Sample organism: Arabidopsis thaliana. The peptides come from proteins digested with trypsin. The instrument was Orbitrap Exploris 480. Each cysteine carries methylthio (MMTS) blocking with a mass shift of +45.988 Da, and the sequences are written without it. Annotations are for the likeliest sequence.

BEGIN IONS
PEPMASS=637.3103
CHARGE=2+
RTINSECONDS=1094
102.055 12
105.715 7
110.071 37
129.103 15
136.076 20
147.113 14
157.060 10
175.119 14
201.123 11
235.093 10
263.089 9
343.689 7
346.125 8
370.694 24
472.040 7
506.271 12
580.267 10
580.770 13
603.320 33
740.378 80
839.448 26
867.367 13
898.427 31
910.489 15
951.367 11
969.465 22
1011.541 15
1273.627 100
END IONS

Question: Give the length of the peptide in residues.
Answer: It has 11 residues.

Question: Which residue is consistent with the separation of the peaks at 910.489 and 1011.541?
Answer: A residue mass of 101.048, that of threonine (T), matches the observed gap of 101.052.

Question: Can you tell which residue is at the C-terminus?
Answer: Arginine (R)

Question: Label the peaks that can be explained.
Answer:
ion	m/z
y1	175.119
y5	603.320
y6	740.378
y6 2+	370.694
y7	839.448
y8	910.489
y9	1011.541
y9 2+	506.271
y10 2+	580.770
b2	263.089
b3-H2O	346.125
a2	235.093
imm H	110.071

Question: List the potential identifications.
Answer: ICTAVHSNLNR
Reliability: 99%